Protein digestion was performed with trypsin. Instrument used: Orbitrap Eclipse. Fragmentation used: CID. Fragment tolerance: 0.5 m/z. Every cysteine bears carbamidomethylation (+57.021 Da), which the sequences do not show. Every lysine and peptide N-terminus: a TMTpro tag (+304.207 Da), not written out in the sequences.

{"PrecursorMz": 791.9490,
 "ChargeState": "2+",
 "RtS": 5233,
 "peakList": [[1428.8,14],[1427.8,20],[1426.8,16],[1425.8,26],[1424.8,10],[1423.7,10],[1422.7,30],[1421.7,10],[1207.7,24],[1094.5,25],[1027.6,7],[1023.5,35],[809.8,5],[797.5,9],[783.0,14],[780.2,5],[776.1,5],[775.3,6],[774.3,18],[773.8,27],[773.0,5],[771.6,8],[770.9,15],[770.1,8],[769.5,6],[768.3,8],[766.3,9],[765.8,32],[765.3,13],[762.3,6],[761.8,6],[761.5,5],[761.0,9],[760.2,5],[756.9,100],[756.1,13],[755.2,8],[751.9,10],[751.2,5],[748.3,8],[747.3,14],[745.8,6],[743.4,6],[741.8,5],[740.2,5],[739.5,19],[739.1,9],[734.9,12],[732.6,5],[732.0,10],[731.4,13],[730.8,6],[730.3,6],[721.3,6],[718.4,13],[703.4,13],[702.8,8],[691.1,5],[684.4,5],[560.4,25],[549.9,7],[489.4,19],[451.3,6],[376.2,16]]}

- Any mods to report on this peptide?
  The answer is no.

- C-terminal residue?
  The residue is arginine (R).

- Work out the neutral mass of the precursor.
  Using (m/z − 1.00728) × 2, the mass is 1581.883 Da.

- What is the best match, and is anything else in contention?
  AIAPEIQAYFR
Estimated probability: 99%
Close rivals: none found

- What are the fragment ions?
  376.2 [b1]; 489.4 [b2]; 560.4 [b3]; 684.4 [y5]; 783.0 [parent-H2O²⁺]; 797.5 [y6]; 1023.5 [y8]; 1027.6 [b7]; 1094.5 [y9]; 1207.7 [y10]

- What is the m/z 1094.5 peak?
  The ion y9 gives the peak at m/z 1094.5; it corresponds to the last 9 residues (APEIQAYFR), charge 1+.

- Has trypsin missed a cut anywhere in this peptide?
  No site was missed.